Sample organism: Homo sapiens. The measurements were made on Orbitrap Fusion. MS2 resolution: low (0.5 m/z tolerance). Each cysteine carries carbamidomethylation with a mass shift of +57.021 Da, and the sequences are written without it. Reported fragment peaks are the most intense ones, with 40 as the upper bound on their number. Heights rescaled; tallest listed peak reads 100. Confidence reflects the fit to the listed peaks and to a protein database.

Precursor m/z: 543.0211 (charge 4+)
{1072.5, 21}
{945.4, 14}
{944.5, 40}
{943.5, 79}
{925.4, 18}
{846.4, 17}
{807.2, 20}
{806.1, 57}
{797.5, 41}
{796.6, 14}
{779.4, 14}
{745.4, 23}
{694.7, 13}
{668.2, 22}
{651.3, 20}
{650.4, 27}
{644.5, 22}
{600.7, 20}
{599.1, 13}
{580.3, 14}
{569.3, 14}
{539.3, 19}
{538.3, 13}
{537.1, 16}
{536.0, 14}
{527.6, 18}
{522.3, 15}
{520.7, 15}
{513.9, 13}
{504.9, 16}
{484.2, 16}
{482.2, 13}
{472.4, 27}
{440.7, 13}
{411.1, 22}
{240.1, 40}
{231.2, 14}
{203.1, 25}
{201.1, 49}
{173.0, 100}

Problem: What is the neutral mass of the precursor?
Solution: Result 2168.055 Da; calc: (m/z − 1.00728) × 4.

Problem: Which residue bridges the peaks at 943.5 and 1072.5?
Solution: Difference 129.0, in line with glutamate (E) (residue mass 129.0).

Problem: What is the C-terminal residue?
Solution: Lysine (K)

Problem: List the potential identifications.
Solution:
  AETEKPANQKEPTTCHTVK (high, 99%)

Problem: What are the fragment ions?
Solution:
a2 173.0
b2 201.1
y8^2+ 472.4
y4 484.2
y9^2+ 537.1
y10^2+ 600.7
y5 644.5
y6 745.4
y14^2+ 806.1
y7 846.4
y8 943.5
y8 isotope 944.5
y9 1072.5

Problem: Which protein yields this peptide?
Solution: Probable RNA-binding protein 19 (RBM19, Q9Y4C8), residues 279 to 297.

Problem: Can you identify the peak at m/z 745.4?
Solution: Peak m/z 745.4 -> y6: the last 6 residues (TCHTVK), charge 1+.

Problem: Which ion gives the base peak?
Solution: m/z 173.0 is labelled a2, which refers to the first 2 residues (AE), charge 1+, minus CO.